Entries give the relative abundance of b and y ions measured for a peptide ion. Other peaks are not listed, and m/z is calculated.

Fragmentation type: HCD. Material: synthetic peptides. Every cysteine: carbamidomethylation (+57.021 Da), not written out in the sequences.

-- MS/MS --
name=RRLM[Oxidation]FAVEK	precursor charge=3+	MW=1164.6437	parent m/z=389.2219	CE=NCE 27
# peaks
mz 147.113 intens 35 y1
mz 157.108 intens 2 b2++
mz 276.155 intens 6 y2
mz 287.168 intens 2 b4++
mz 360.702 intens 5 b5++
mz 375.224 intens 5 y3
mz 396.221 intens 37 b6++
mz 445.755 intens 61 b7++
mz 446.261 intens 29 y4
mz 510.276 intens 100 b8++
mz 593.329 intens 4 y5
mz 791.435 intens 3 b6

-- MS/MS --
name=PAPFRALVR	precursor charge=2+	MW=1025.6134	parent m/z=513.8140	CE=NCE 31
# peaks
mz 169.097 intens 45 b2
mz 175.119 intens 100 y1
mz 274.187 intens 3 y2
mz 377.224 intens 2 b7++
mz 426.758 intens 2 b8++
mz 429.769 intens 75 y7++
mz 458.309 intens 15 y4
mz 465.288 intens 24 y8++
mz 569.319 intens 7 b5
mz 753.441 intens 16 b7
mz 852.509 intens 65 b8
mz 858.531 intens 15 y7
mz 929.568 intens 3 y8

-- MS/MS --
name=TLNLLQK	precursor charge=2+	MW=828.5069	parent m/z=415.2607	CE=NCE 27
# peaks
mz 147.113 intens 6 y1
mz 215.139 intens 25 b2
mz 275.171 intens 15 y2
mz 308.195 intens 1 y5++
mz 329.182 intens 6 b3
mz 364.737 intens 3 y6++
mz 388.255 intens 14 y3
mz 442.266 intens 3 b4
mz 501.340 intens 12 y4
mz 555.350 intens 1 b5
mz 615.382 intens 100 y5
mz 683.409 intens 1 b6
mz 728.466 intens 12 y6

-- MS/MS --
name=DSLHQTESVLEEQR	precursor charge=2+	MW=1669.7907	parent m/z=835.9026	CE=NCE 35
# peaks
mz 175.119 intens 22 y1
mz 203.066 intens 6 b2
mz 303.178 intens 41 y2
mz 316.150 intens 3 b3
mz 432.220 intens 21 y3
mz 453.209 intens 38 b4
mz 499.233 intens 2 b9++
mz 561.263 intens 12 y4
mz 581.268 intens 19 b5
mz 674.347 intens 19 y5
mz 678.331 intens 28 y11++
mz 682.315 intens 7 b6
mz 773.415 intens 12 y6
mz 778.389 intens 1 y13++
mz 811.358 intens 3 b7
mz 860.447 intens 38 y7
mz 898.390 intens 6 b8
mz 989.490 intens 31 y8
mz 997.458 intens 2 b9
mz 1090.537 intens 100 y9
mz 1110.543 intens 1 b10
mz 1218.596 intens 76 y10
mz 1355.655 intens 16 y11

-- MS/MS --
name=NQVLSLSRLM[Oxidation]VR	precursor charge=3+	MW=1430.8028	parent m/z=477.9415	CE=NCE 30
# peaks
mz 175.119 intens 8 y1
mz 243.109 intens 29 b2
mz 342.177 intens 11 b3
mz 389.224 intens 13 y6++
mz 445.766 intens 20 y7++
mz 489.282 intens 65 y8++
mz 545.824 intens 100 y9++
mz 595.358 intens 86 y10++
mz 659.387 intens 8 y11++

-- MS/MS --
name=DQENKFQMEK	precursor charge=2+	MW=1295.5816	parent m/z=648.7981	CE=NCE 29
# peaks
mz 147.113 intens 76 y1
mz 244.093 intens 100 b2
mz 276.155 intens 46 y2
mz 373.135 intens 29 b3
mz 407.196 intens 49 y3
mz 527.255 intens 19 y8++
mz 535.254 intens 26 y4
mz 591.285 intens 58 y9++
mz 682.323 intens 74 y5
mz 762.342 intens 29 b6
mz 810.418 intens 34 y6
mz 890.400 intens 35 b7
mz 924.461 intens 68 y7
mz 1021.441 intens 18 b8
mz 1053.503 intens 87 y8
mz 1150.483 intens 19 b9

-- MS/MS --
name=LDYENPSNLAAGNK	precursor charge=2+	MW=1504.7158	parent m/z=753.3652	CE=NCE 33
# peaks
mz 147.113 intens 14 y1
mz 229.118 intens 18 b2
mz 261.156 intens 4 y2
mz 318.177 intens 16 y3
mz 389.214 intens 18 y4
mz 392.182 intens 15 b3
mz 436.235 intens 5 y9++
mz 460.251 intens 12 y5
mz 521.224 intens 12 b4
mz 573.336 intens 8 y6
mz 635.267 intens 14 b5
mz 639.310 intens 9 y12++
mz 774.410 intens 10 y8
mz 871.463 intens 100 y9
mz 985.506 intens 37 y10
mz 1114.549 intens 14 y11
mz 1277.612 intens 6 y12

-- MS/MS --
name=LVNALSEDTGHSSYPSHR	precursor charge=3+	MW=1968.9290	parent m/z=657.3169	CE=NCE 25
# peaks
mz 175.119 intens 1 y1
mz 213.160 intens 16 b2
mz 248.635 intens 1 y4++
mz 312.178 intens 1 y2
mz 327.203 intens 7 b3
mz 398.240 intens 7 b4
mz 399.210 intens 1 y3
mz 485.728 intens 1 y8++
mz 496.263 intens 5 y4
mz 511.324 intens 2 b5
mz 514.239 intens 1 y9++
mz 564.763 intens 3 y10++
mz 598.356 intens 1 b6
mz 622.276 intens 3 y11++
mz 656.312 intens 1 b13++
mz 659.326 intens 1 y5
mz 686.797 intens 6 y12++
mz 730.313 intens 40 y13++
mz 746.358 intens 1 y6
mz 786.856 intens 31 y14++
mz 822.374 intens 18 y15++
mz 833.390 intens 3 y7
mz 879.396 intens 100 y16++
mz 928.930 intens 7 y17++
mz 970.449 intens 1 y8
mz 1027.470 intens 1 y9
mz 1128.518 intens 1 y10
mz 1243.545 intens 1 y11
mz 1459.620 intens 1 y13

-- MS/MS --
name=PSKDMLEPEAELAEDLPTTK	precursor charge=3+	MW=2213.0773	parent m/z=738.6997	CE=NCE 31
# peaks
mz 147.113 intens 7 y1
mz 157.097 intens 3 b3++
mz 185.092 intens 7 b2
mz 248.160 intens 12 y2
mz 280.131 intens 2 b5++
mz 313.187 intens 12 b3
mz 349.208 intens 6 y3
mz 401.194 intens 5 b7++
mz 437.729 intens 2 y8++
mz 446.261 intens 100 y4
mz 449.721 intens 13 b8++
mz 494.271 intens 3 y9++
mz 514.242 intens 14 b9++
mz 549.760 intens 24 b10++
mz 559.254 intens 9 b5
mz 559.345 intens 36 y5
mz 614.282 intens 31 b11++
mz 670.824 intens 6 b12++
mz 672.339 intens 21 b6
mz 674.372 intens 30 y6
mz 707.359 intens 38 y13++
mz 801.381 intens 71 b7
mz 803.415 intens 58 y7
mz 828.377 intens 6 b15++
mz 874.452 intens 95 y8
mz 898.434 intens 6 b8
mz 987.536 intens 35 y9
mz 1027.476 intens 9 b9
mz 1098.514 intens 10 b10
mz 1116.578 intens 17 y10
mz 1187.615 intens 16 y11
mz 1227.556 intens 16 b11
mz 1316.658 intens 4 y12
mz 1340.640 intens 2 b12
mz 1413.711 intens 7 y13

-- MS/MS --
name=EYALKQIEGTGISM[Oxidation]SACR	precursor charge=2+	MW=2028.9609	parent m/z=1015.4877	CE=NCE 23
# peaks
mz 175.119 intens 11 y1
mz 364.150 intens 32 b3
mz 477.234 intens 32 b4
mz 605.329 intens 10 b5
mz 727.286 intens 33 y6
mz 733.388 intens 38 b6
mz 777.374 intens 49 y14++
mz 833.916 intens 46 y15++
mz 846.472 intens 41 b7
mz 869.435 intens 14 y16++
mz 897.392 intens 43 y8
mz 975.515 intens 100 b8
mz 998.439 intens 31 y9
mz 1055.461 intens 98 y10
mz 1133.584 intens 12 b10
mz 1184.503 intens 52 y11
mz 1297.588 intens 33 y12
mz 1303.689 intens 13 b12
mz 1425.646 intens 55 y13